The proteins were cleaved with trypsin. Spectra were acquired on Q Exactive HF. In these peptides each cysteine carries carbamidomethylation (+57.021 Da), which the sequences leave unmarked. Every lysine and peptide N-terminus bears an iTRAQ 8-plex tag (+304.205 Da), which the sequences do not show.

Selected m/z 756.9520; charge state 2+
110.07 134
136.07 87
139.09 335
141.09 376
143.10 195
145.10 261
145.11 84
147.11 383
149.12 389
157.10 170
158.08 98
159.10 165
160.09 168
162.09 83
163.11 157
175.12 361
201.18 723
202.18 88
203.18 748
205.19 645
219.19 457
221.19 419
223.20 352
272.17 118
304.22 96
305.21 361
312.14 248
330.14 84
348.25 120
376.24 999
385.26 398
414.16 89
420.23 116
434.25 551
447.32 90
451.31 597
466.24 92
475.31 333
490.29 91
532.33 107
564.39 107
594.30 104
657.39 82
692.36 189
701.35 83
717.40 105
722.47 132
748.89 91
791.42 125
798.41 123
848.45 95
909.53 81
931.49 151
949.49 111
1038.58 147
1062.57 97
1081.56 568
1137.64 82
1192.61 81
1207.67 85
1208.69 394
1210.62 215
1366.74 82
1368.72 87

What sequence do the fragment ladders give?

The neutral mass of the precursor (m/z 756.9520, 2+) is 1511.889 Da.

y ladder, starting at 19.018 for water plus a proton, read from the C-terminus:
y1 451.31: +432.29 = K(+304.21)
y2 564.39: +113.08 = L/I
y4 722.47: +158.08 = tentatively A + S, or G + T, order unknown
y? 1038.58: +316.11 = an unread stretch
y? 1137.64: +99.06 = V
End of the y ladder to MH+: 375.26 = A with the terminal +304.21

b-ion series, N-terminus onward, starting at 1.007 (a proton):
b1 376.24: +375.23 = A with the terminal +304.21
b2 475.31: +99.07 = V
b3 532.33: +57.02 = G
b4 692.36: +160.03 = C(+57.02)
b5 791.42: +99.06 = V
b6 848.45: +57.03 = G
b7 949.49: +101.04 = T
b8 1062.57: +113.08 = L/I
Interval from the last b ion to the full peptide (MH+ less H2O): 432.32 = K(+304.21)

The matched peptide is AVGCVGTIK, calculated mass 1511.896 Da. Telling L from I takes more than these masses.

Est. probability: 99%
Matched peaks: {"305.21": "whole tag", "348.25": "a1", "376.24": "b1", "447.32": "a2", "451.31": "y1", "475.31": "b2", "532.33": "b3", "564.39": "y2", "692.36": "b4", "722.47": "y4", "791.42": "b5", "848.45": "b6", "931.49": "b7-H2O", "949.49": "b7", "1038.58": "y7", "1062.57": "b8", "1137.64": "y8"}